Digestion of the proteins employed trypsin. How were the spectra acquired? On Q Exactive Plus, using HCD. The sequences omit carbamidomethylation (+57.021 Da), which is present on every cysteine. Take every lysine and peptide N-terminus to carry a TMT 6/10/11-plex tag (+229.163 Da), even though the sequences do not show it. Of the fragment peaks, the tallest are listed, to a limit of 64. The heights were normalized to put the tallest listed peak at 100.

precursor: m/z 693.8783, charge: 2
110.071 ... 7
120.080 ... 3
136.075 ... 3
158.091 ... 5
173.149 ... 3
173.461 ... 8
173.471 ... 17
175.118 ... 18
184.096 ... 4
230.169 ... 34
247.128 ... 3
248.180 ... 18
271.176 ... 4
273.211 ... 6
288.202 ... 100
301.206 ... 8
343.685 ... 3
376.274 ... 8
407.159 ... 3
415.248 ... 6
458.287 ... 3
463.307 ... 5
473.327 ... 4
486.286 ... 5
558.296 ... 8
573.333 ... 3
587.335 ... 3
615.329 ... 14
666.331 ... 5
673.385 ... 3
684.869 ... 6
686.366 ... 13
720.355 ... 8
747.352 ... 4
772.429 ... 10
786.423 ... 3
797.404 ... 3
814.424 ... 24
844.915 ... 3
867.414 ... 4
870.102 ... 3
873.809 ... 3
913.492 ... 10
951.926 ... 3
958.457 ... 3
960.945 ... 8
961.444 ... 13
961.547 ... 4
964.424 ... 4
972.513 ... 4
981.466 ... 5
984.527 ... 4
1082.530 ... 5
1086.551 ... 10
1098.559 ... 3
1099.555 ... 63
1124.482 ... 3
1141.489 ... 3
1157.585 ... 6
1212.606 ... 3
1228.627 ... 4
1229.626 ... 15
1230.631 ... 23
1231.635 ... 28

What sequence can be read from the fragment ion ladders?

Converting the precursor at m/z 693.8783 (2+) to neutral mass gives 1385.742 Da.

The y-ion series, read from the C-terminus, with a start of 19.018 (water plus a proton):
y1 175.118: +156.100 = R
y2 288.202: +113.084 = L/I
y? 573.333: +285.131 = tentatively E + R, or V + W, order unknown
y? 772.429: +199.096 = tentatively A + Q, order unknown
y? 972.513: +200.084 = tentatively A + E, order unknown
y? 1086.551: +114.038 = N
Final y -> MH+: 300.20 = A with the terminal +229.16

We read the b series from the N-terminus, starting from a proton (1.007):
b1 301.206: +300.199 = A with the terminal +229.16
b2 415.248: +114.042 = N
b3 486.286: +71.038 = A
b4 615.329: +129.043 = E
b5 686.366: +71.037 = A
b6 814.424: +128.058 = Q
b7 913.492: +99.068 = V
b8 984.527: +71.035 = A
b9 1099.555: +115.028 = D
Whole peptide (MH+, less water) minus the last b ion: 269.18 = tentatively L/I + R, order unknown

Calculated mass 1385.747 Da; matched peptide ANAEAQVADLR. The mass differences alone cannot distinguish L from I.

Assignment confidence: very strong, 99%
Ion assignments: 158.091 y1-NH3, 175.118 y1, 230.169 tag ion, 271.176 y2-NH3, 273.211 a1, 288.202 y2, 301.206 b1, 415.248 b2, 458.287 a3, 486.286 b3, 573.333 y5, 587.335 a4, 615.329 b4, 684.869 precursor-H2O^2, 686.366 b5, 772.429 y7, 786.423 a6, 797.404 b6-NH3, 814.424 b6, 913.492 b7, 972.513 y9, 984.527 b8, 1082.530 b9-NH3, 1086.551 y10, 1099.555 b9